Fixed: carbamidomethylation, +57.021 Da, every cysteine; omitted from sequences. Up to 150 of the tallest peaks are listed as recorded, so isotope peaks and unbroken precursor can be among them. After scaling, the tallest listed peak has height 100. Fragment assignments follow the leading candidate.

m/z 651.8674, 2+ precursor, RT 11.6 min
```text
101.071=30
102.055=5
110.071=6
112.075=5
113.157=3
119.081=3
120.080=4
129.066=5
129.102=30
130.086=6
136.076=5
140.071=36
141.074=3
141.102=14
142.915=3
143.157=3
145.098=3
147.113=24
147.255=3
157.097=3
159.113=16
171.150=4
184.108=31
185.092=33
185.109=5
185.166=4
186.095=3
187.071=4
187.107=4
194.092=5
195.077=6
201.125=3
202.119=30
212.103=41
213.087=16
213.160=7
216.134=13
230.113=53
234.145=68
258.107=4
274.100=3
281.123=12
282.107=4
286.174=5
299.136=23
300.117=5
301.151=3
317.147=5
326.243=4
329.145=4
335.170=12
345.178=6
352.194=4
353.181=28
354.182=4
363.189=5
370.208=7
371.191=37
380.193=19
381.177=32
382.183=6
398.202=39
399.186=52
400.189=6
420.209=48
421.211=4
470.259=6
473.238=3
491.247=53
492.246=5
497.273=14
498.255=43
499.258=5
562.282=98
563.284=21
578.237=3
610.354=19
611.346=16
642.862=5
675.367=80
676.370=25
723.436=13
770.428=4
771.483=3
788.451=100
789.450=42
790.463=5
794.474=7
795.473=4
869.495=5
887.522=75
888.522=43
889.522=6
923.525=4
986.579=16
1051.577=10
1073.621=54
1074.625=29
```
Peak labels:
mz,ion
788.451,y8
562.282,y6
675.367,y7
887.522,y9
234.145,y2
1073.621,y11
230.113,b2
491.247,y5
399.186,b4-NH3
420.209,y4
888.522,y9 M+1
498.255,b5-NH3
789.450,y8 M+1
212.103,b2-H2O
398.202,b4-H2O
129.102,y1-H2O
202.119,a2
101.071,a1
1074.625,y11 M+1
676.370,y7 M+1
147.113,y1
299.136,b3-H2O
563.284,y6 M+1
610.354,b6-H2O
159.113,int. SV-CO
213.087,b2-NH3
986.579,y10
611.346,b6-NH3
497.273,b5-H2O
216.134,y2-H2O
723.436,b7-H2O
1051.577,b11-H2O
794.474,b8-H2O
213.160,int. VL
345.178,y3-H2O
889.522,y9 M+2
130.086,y1-NH3
400.189,b4-NH3 M+1
317.147,b3
642.862,precursor-H2O^2+
492.246,y5 M+1
300.117,b3-NH3
129.066,int. AG
363.189,y3
499.258,b5-NH3 M+1
102.055,imm E
286.174,int. SVV
421.211,y4 M+1
185.166,int. VL-CO
187.071,int. GE
326.243,int. VLL
187.107,int. SV
329.145,int. AAGE
923.525,b10-NH3
795.473,b8-H2O M+1
258.107,int. AGE
473.238,y5-H2O
Putative IDs:
* QTSVVLLAAGESK - confident
Chemical formula: C56H99N15O20 | Theoretical neutral mass: 1301.7191 Da | Precursor mass error: +0.9 ppm | Bond coverage: 11 of 12 | Precursor neutral mass: 1301.720 Da | Residues whose order the peaks leave open: Q1-T2

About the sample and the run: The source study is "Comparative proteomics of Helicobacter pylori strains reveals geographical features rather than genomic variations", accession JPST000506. The sample: organism: Helicobacter pylori. Digestion was done with trypsin.